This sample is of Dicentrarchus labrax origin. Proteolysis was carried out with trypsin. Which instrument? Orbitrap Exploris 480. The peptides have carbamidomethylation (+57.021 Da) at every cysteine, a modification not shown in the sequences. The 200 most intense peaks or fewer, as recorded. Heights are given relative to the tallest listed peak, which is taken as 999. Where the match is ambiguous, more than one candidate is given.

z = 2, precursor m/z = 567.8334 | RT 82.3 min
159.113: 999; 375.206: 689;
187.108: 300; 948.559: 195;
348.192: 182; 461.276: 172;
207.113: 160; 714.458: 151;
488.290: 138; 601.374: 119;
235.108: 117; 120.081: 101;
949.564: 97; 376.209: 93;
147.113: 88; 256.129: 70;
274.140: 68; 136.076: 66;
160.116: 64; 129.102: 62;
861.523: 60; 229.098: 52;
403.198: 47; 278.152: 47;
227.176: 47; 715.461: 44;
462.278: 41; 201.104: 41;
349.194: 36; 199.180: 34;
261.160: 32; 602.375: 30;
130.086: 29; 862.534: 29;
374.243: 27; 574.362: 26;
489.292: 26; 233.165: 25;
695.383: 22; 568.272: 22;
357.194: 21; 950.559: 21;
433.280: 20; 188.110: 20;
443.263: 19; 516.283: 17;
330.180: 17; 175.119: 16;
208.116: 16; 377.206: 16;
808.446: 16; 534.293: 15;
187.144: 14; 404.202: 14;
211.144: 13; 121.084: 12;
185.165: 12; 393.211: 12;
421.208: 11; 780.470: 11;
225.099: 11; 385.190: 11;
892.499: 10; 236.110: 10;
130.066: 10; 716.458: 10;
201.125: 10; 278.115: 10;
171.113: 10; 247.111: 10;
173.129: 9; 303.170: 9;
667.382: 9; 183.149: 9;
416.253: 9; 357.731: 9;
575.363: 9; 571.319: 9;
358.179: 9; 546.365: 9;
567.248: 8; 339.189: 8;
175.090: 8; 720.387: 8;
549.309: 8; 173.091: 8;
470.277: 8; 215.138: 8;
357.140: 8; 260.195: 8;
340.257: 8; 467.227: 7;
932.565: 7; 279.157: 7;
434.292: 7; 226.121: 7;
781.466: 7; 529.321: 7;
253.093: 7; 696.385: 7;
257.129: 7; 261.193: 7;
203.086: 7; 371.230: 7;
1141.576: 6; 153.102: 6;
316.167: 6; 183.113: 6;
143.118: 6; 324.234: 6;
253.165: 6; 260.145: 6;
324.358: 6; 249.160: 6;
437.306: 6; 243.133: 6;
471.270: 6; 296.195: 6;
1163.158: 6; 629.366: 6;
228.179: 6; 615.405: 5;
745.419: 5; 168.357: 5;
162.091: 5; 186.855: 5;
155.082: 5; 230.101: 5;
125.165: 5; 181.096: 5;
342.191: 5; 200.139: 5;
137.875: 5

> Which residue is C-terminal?
The residue is lysine (K).

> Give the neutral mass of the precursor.
1133.652 Da, i.e. (m/z − 1.00728) × 2.

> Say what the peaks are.
mz,ion
147.113,y1
278.152,y2
375.206,y3
488.290,y4
601.374,y5
714.458,y6
357.731,y6^2+
861.523,y7
948.559,y8
187.108,b2
274.140,b3
421.208,b4
534.293,b5
129.102,y1-H2O
130.086,y1-NH3
260.145,y2-H2O
357.194,y3-H2O
358.179,y3-NH3
470.277,y4-H2O
256.129,b3-H2O
403.198,b4-H2O
516.283,b5-H2O
629.366,b6-H2O
159.113,a2
393.211,a4
183.149,IP-CO internal
199.180,II-CO internal
201.104,PM-CO internal
207.113,SF-CO internal
211.144,IP internal
227.176,II internal
229.098,PM internal
233.165,FI-CO internal
235.108,SF internal
261.160,FI internal
330.180,SFI-H2O internal
340.257,III internal
348.192,SFI internal
374.243,FII internal
461.276,SFII internal
120.081,immonium F
121.084,immonium F M+1
160.116,a2 M+1
188.110,b2 M+1
208.116,SF-CO internal M+1
228.179,II internal M+1
230.101,PM internal M+1
236.110,SF internal M+1
257.129,b3-H2O M+1
279.157,y2 M+1
349.194,SFI internal M+1
376.209,y3 M+1
404.202,b4-H2O M+1
462.278,SFII internal M+1
489.292,y4 M+1
602.375,y5 M+1
715.461,y6 M+1
716.458,y6 M+2
862.534,y7 M+1
949.564,y8 M+1
950.559,y8 M+2

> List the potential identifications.
SVSFIIIPMK (very high, 99%)

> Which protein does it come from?
Complement C3 (LOC127354389, A0A8C4HN87), residues 879 to 888.

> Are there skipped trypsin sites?
There are none.

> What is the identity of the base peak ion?
m/z 159.113 corresponds to a2, i.e. the first 2 residues (SV), charge 1+, minus CO.

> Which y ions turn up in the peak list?
y1, y2, y3, y4, y5, y6, y7 and y8.